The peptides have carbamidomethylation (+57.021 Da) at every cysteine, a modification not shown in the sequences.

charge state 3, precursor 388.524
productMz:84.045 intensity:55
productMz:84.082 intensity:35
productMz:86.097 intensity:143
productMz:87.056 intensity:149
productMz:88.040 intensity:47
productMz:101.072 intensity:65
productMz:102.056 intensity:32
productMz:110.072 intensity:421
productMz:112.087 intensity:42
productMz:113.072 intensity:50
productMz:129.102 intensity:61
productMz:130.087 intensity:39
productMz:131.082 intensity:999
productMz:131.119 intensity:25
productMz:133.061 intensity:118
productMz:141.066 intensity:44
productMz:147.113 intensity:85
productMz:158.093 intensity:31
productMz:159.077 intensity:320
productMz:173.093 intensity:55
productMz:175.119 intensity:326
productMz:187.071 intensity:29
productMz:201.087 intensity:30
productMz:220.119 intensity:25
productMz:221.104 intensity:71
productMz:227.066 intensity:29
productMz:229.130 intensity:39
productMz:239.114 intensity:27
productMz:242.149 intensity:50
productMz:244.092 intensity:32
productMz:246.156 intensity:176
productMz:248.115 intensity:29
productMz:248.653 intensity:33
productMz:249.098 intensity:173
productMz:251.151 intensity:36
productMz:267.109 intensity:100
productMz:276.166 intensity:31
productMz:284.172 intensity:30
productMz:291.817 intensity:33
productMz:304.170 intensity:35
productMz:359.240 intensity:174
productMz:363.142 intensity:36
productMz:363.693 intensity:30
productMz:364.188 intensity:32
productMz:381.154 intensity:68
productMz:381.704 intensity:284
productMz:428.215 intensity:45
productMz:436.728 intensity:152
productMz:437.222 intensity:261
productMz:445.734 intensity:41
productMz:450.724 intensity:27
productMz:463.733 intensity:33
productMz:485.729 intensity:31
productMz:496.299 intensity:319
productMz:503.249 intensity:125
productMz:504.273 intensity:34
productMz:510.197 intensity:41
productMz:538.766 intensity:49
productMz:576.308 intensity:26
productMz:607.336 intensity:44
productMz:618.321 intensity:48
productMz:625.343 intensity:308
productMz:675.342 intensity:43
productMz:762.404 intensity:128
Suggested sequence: SADQHEHLAR (confident)
Cleavages seen: 9 of 9; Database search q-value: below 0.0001; Protein match: ER membrane protein complex subunit 4 (perm-3, Q9N4N3); Species: Caenorhabditis elegans; Residues the ladder does not order: none
Matched peaks:
| m/z | ion |
|---|---|
| 131.082 | a2 |
| 110.072 | immonium H |
| 175.119 | y1 |
| 159.077 | b2 |
| 496.299 | y4 |
| 625.343 | y5 |
| 381.704 | y6^2 |
| 437.222 | y7-NH3^2 |
| 246.156 | y2 |
| 359.240 | y3 |
| 249.098 | internal-HE-H2O |
| 436.728 | y7-H2O^2 |
| 86.097 | immonium L/I |
| 762.404 | y6 |
| 503.249 | y8^2 |
| 267.109 | internal-HE |
| 381.154 | internal-DQH |
| 101.072 | immonium Q |
| 84.045 | immonium E-H2O |
| 538.766 | y9^2 |
| 88.040 | immonium D |
| 141.066 | b2-H2O |
| 607.336 | y5-H2O |
| 112.087 | immonium R-NH3 |
| 445.734 | y7^2 |
| 510.197 | internal-DQHE |
| 229.130 | y2-NH3 |
| 251.151 | internal-HL |
| 304.170 | y5-H2O^2 |
| 248.653 | y4^2 |
| 244.092 | internal-DQ |
| 102.056 | immonium E |
| 158.093 | y1-NH3 |
| 187.071 | internal-AD |
| 239.114 | internal-HE-CO |

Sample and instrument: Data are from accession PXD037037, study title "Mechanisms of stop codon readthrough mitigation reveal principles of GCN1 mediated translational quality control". The study covers Caenorhabditis elegans and Homo sapiens. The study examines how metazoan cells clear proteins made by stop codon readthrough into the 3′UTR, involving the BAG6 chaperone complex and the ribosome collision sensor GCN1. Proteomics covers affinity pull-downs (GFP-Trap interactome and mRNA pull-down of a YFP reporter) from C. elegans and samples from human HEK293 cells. enzyme=trypsin. MS instrument: Q Exactive HF | fragmentation: HCD.